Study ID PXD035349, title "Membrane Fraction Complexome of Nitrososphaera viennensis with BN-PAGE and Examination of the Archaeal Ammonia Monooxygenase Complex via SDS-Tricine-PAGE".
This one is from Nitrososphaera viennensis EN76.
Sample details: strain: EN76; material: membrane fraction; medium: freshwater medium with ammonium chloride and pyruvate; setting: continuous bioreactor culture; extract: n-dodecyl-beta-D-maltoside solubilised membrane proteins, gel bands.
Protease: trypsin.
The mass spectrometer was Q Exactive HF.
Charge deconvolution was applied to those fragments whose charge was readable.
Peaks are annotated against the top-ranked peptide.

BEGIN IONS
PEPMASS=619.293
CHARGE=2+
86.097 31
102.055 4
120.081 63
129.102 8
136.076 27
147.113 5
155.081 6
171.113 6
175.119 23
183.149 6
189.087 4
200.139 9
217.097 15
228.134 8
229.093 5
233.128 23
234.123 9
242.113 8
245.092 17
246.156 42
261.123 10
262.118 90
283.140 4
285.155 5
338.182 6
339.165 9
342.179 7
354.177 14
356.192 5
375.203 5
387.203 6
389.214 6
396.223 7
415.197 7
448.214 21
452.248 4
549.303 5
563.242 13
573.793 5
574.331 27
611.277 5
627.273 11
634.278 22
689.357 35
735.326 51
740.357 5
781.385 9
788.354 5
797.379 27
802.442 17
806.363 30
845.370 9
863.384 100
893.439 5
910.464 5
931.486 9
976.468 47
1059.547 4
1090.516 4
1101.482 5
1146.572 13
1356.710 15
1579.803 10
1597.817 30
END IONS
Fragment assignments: {"y1": 175.119, "y2": 246.156, "y4": 448.214, "y5": 563.242, "y6": 634.278, "y7": 735.326, "y8": 806.363, "y9": 863.384, "y10": 976.468, "y11": 1090.516, "b2": 262.118, "b3": 375.203, "y8-H2O": 788.354, "y9-H2O": 845.370, "b2-NH3": 245.092, "b4-NH3": 415.197, "a2": 234.123, "int LG": 171.113, "int NL-CO": 200.139, "int NL": 228.134, "int NLG": 285.155, "int NLGA": 356.192, "L/I immonium": 86.097, "F immonium": 120.081}
Ranking:
1) FNLGATADSDAR [99%]
Calculated mass: 1236.5735 Da | Intensity explained: 59% | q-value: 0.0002 | Taxon: Nitrososphaera viennensis | Measured neutral mass: 1236.571 Da